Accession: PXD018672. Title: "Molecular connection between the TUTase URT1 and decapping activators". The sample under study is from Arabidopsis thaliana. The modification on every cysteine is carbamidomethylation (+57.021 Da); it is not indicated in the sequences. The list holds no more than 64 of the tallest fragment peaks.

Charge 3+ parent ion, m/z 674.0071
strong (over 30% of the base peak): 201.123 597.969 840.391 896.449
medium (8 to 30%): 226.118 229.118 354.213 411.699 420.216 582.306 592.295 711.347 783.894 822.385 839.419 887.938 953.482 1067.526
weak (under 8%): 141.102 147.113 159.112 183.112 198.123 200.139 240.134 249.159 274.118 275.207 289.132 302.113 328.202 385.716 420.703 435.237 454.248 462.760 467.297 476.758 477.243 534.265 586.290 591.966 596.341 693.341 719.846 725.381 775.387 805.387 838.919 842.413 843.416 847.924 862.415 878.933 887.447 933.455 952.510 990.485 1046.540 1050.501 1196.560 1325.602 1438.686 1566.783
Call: DLPQKIEENIEEFCKK - 0.99
Modified residues: only the fixed ones | Formula: C88H142N22O30S | Calculated mass: 2018.9983 Da | Error: +0.6 ppm | Cleavages seen: 12 of 15 | Protein match: Type III polyketide synthase A (PKSA, O23674) | Location: 277-292 | Protein's organism: Arabidopsis thaliana | Observed mass: 2018.999 Da | Stretches of unproven order: D1-L2, K5-I6, E12-F13
Ions assigned:
y1 147.113
int PQ-CO 198.123
a2 201.123
int PQ 226.118
b2 229.118
y2 275.207
int CK 289.132
int PQK 354.213
y6^2+ 420.703
y3 435.237
int LPQK 467.297
b9^2+ 534.265
int PQKIE 596.341
y14^3+ 597.969
y5-H2O 693.341
y5 711.347
int PQKIEE 725.381
y12-NH3^2+ 775.387
y12^2+ 783.894
y6-H2O 822.385
y13-H2O^2+ 838.919
y13-NH3^2+ 839.419
y6 840.391
y13^2+ 847.924
y14-H2O^2+ 887.447
y14-NH3^2+ 887.938
y14^2+ 896.449
b8 953.482
b9-NH3 1050.501
b9 1067.526
y9 1196.560
y10 1325.602
y12 1566.783